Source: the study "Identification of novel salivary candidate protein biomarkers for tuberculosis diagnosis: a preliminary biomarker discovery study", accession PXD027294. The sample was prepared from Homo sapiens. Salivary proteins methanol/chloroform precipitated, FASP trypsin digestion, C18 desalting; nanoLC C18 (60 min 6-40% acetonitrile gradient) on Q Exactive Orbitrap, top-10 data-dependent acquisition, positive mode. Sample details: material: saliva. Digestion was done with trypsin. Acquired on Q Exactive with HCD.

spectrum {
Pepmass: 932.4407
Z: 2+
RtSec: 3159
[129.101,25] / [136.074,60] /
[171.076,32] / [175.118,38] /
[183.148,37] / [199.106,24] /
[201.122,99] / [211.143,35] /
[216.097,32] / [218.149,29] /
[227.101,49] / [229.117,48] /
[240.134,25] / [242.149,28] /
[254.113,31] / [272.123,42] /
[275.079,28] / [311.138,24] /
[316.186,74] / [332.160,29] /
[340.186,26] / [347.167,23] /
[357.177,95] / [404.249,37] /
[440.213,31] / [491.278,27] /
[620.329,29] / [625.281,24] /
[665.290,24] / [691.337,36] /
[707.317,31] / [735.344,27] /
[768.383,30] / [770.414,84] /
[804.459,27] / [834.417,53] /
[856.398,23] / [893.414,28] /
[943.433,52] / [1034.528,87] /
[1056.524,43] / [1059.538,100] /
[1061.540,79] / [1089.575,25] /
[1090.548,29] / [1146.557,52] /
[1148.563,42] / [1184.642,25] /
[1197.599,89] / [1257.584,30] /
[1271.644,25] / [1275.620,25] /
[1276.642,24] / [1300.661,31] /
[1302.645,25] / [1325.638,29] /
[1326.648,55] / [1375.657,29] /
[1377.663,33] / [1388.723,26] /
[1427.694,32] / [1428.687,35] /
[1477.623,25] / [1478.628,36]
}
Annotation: [(218.149, "y_2"), (404.249, "y_4"), (491.278, "y_5"), (620.329, "y_6"), (735.344, "y_7"), (834.417, "y_8"), (1034.528, "y_10"), (1197.599, "y_11"), (1326.648, "y_12"), (1427.694, "y_13"), (129.101, "y_1-18"), (201.122, "y_2-17"), (171.076, "b_2-18"), (272.123, "b_3-18"), (136.074, "imm. Y"), (1428.687, "y_13 isotope")]
Best hit: TSTFTEYTVVDESSVAK
Match probability: 90%
Modified residues: none
Intensity explained: 30%
Bonds covered: 10 of 16
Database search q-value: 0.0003
Protein match: All-trans-retinol dehydrogenase [NAD(+)] ADH7 (ADH7, P40394)
Residues: 155-171
Organism: Homo sapiens
Neutral mass: 1862.867 Da
Order not shown by the fragments: T1-F4, T8-V9, S14-V15, A16-K17